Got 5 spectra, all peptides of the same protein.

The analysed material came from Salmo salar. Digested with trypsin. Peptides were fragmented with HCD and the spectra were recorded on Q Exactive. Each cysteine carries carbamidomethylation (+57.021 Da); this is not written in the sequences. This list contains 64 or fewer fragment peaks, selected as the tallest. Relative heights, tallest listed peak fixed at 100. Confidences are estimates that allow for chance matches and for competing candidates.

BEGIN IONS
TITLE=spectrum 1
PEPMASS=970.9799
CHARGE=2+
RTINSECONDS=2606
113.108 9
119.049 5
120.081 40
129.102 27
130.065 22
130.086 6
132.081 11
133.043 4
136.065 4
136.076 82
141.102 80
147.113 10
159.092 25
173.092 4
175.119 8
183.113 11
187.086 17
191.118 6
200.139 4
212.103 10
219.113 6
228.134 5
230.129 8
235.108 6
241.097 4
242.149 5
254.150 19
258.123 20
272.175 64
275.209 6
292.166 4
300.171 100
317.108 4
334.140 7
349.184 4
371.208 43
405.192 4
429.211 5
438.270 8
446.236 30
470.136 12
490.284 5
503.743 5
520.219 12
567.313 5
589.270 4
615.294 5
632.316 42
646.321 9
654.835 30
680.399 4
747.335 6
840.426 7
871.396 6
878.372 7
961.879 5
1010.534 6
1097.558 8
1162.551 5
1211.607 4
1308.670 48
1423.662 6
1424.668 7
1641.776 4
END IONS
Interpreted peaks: {"immonium F": 120.081, "y1-H2O+": 129.102, "y1-NH3+": 130.086, "immonium C(cam)": 133.043, "immonium Y": 136.076, "y1+": 147.113, "immonium W": 159.092, "internal AF-CO": 191.118, "internal PN": 212.103, "internal AF": 219.113, "internal WA-CO": 230.129, "internal WA": 258.123, "a2+": 272.175, "y2+": 275.209, "internal YK": 292.166, "b2+": 300.171, "internal AFD": 334.140, "b3+": 371.208, "internal WAF": 405.192, "y3+": 438.270, "internal WAFD": 520.219, "y4+": 567.313, "b5-H2O+": 615.294, "y11-NH3++": 646.321, "y11++": 654.835, "y5+": 680.399, "y6+": 840.426, "y8+": 1010.534, "y9+": 1097.558, "y10+": 1211.607, "y11+": 1308.670, "y14+": 1641.776}
ID: IWAFDPNSGLCLEYKK (firm, 99%)

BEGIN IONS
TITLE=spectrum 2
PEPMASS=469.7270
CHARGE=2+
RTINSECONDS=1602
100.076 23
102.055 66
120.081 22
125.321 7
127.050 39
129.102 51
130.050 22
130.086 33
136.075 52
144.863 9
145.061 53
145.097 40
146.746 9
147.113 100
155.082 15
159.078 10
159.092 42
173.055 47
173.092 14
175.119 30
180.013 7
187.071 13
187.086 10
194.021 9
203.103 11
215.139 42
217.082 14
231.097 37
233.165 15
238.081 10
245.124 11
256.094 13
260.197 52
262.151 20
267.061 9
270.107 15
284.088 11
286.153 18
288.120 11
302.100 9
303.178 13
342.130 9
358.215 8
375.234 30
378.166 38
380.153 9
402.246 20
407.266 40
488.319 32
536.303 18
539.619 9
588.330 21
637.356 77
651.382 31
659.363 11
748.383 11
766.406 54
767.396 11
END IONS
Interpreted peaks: {"immonium E": 102.055, "immonium F": 120.081, "y1-H2O+": 129.102, "y1-NH3+": 130.086, "a2+": 145.061, "y1+": 147.113, "b2+": 173.055, "y2+": 260.197, "b3-H2O+": 284.088, "b3+": 302.100, "internal TEF": 378.166, "y3+": 407.266, "y4+": 536.303, "y5+": 637.356, "y6-H2O+": 748.383}
ID: DGETEFLK (firm, 99%)
Probably co-isolated: ATDYLLSR (2+, m/z 469.75): b2+ 173.092, y1+ 175.119, y2+ 262.151, b3+ 288.120, y3+ 375.234, y4+ 488.319, y5+ 651.382, y6+ 766.406

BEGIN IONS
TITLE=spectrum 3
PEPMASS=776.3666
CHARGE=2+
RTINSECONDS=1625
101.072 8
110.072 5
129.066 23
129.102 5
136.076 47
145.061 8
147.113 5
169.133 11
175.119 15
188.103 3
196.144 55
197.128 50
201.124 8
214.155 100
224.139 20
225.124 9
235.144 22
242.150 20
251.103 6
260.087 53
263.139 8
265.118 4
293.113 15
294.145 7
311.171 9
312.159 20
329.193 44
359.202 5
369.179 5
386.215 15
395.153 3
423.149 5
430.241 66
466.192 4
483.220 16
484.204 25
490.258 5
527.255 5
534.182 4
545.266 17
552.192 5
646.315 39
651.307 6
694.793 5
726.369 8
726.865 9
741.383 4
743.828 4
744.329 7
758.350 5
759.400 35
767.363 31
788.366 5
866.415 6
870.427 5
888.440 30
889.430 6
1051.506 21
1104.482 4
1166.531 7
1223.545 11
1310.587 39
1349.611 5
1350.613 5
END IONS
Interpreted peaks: {"a1+": 101.072, "immonium Y": 136.076, "internal SG": 145.061, "y1+": 175.119, "internal IS": 201.124, "a2+": 214.155, "b2-H2O+": 224.139, "b2-NH3+": 225.124, "b2+": 242.150, "internal SGD": 260.087, "internal YE-CO": 265.118, "internal YE": 293.113, "b3-H2O+": 311.171, "b3-NH3+": 312.159, "y3+": 329.193, "b4-NH3+": 369.179, "internal SGDY": 423.149, "y4+": 430.241, "b5-H2O+": 483.220, "b5-NH3+": 484.204, "y5-H2O+": 527.255, "y5+": 545.266, "y6+": 646.315, "y7-H2O+": 741.383, "y7+": 759.400, "precursor-H2O++": 767.363, "y8-H2O+": 870.427, "y8+": 888.440, "y9+": 1051.506, "b10-H2O+": 1104.482, "y10+": 1166.531, "b11+": 1223.545, "y12+": 1310.587}
ID: QISGDYELTDTPGR (firm, 99%)

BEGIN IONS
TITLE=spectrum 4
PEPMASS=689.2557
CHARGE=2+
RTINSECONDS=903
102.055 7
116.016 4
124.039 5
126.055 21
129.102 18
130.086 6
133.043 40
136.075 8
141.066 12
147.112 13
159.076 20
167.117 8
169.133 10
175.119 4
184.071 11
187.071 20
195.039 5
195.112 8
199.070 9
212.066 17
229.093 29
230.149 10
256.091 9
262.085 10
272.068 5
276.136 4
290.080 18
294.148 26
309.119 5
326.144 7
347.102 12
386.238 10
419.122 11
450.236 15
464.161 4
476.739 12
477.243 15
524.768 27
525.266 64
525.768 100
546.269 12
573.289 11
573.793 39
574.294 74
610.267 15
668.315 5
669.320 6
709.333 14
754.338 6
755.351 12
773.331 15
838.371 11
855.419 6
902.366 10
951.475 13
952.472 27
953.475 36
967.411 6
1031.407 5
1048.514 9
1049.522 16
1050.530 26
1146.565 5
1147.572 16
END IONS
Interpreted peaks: {"immonium E": 102.055, "y1-H2O+": 129.102, "y1-NH3+": 130.086, "immonium C(cam)": 133.043, "immonium Y": 136.075, "y1+": 147.112, "a2+": 159.076, "b2+": 187.071, "y2-CH4SO+": 230.149, "y2-H2O+": 276.136, "y2+": 294.148, "b3+": 347.102, "y4-CH4SO+": 386.238, "y4+": 450.236, "y5-CH4SO+": 546.269, "y5+": 610.267, "y6-CH4SO+": 709.333, "y6+": 773.331, "y7-CH4SO+": 838.371, "y7+": 902.366, "y8-CH4SO+": 967.411, "y8+": 1031.407}
ID: GECEEYCGVM[Oxidation]K (good, 90%)

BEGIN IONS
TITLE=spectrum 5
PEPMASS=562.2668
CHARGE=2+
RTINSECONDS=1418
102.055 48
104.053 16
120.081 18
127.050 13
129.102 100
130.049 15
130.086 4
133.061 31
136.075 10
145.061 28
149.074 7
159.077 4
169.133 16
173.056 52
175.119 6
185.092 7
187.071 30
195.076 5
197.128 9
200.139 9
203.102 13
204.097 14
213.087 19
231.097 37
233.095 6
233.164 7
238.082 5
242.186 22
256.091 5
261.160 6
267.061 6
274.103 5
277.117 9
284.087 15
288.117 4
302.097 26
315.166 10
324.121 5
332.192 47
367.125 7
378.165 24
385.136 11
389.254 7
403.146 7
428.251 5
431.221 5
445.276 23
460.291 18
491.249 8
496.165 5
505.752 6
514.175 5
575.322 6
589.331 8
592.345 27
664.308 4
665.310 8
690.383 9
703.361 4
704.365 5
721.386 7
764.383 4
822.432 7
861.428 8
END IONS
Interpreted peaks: {"immonium E": 102.055, "immonium F": 120.081, "y1+": 133.061, "a2+": 145.061, "b2+": 173.056, "y2-NH3+": 187.071, "internal KA": 200.139, "internal ET-CO": 203.102, "y2+": 204.097, "internal ET-H2O": 213.087, "internal ET": 231.097, "internal FL-CO": 233.164, "internal LK": 242.186, "internal FL": 261.160, "a3+": 274.103, "internal EF": 277.117, "b3-H2O+": 284.087, "internal GET": 288.117, "b3+": 302.097, "y3-NH3+": 315.166, "y3+": 332.192, "internal TEF": 378.165, "b4-H2O+": 385.136, "internal FLK": 389.254, "b4+": 403.146, "y4-NH3+": 428.251, "y4+": 445.276, "internal FLKA": 460.291, "internal TEFL": 491.249, "b5-H2O+": 514.175, "y5-NH3+": 575.322, "y5+": 592.345, "y6-NH3+": 704.365, "y6+": 721.386, "y7+": 822.432}
ID: DGETEFLKAN (firm, 99%)

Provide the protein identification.
Protein AMBP (AMBP, B5XD04).

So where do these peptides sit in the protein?
QISGDYELTDTPGR (92-105), IWAFDPNSGLCLEYKK (308-323), GECEEYCGVMK (337-347), DGETEFLK (348-355), DGETEFLKAN (348-357).

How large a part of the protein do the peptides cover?
Coverage: 51 of 357 residues, 14%.